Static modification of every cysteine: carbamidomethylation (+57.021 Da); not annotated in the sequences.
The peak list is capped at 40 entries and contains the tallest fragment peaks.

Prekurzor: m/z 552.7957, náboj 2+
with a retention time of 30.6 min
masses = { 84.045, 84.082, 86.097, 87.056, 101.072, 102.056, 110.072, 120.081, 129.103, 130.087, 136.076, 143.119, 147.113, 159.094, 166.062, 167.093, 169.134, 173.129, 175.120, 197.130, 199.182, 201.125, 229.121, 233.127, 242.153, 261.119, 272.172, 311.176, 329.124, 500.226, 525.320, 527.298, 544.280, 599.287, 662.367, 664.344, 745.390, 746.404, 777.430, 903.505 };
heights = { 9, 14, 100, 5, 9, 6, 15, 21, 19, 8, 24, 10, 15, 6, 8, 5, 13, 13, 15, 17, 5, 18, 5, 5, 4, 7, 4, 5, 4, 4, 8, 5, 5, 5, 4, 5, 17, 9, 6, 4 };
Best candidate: YPVPSEWVK
ID confidence: firm
Modifications: none; Formula: C54H77N11O14; Theoretical neutral mass: 1103.5651 Da; Precursor error: +10.6 ppm; Intensity explained: 29%; Cleavages seen: 4 of 8; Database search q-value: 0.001; Source protein: Stonin-2 (STON2, Q8WXE9); Protein positions: 732-740; Organism: Homo sapiens; Stretches of unproven order: Y1-P2, P4-S5, E6-V8
Assigned peaks: 84.045 -> E-H2O immonium; 84.082 -> K-NH3 immonium; 102.056 -> E immonium; 129.103 -> y1-H2O; 130.087 -> y1-NH3; 136.076 -> Y immonium; 147.113 -> y1; 159.094 -> W immonium; 233.127 -> a2; 261.119 -> b2; 544.280 -> b5; 745.390 -> y6

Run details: Species: Homo sapiens. Sample conditions: material: kidney biopsy, formalin-fixed paraffin-embedded; clinical group: focal segmental glomerulosclerosis (children). The proteins underwent trypsin digestion. Data were collected with HCD fragmentation on Q Exactive HF.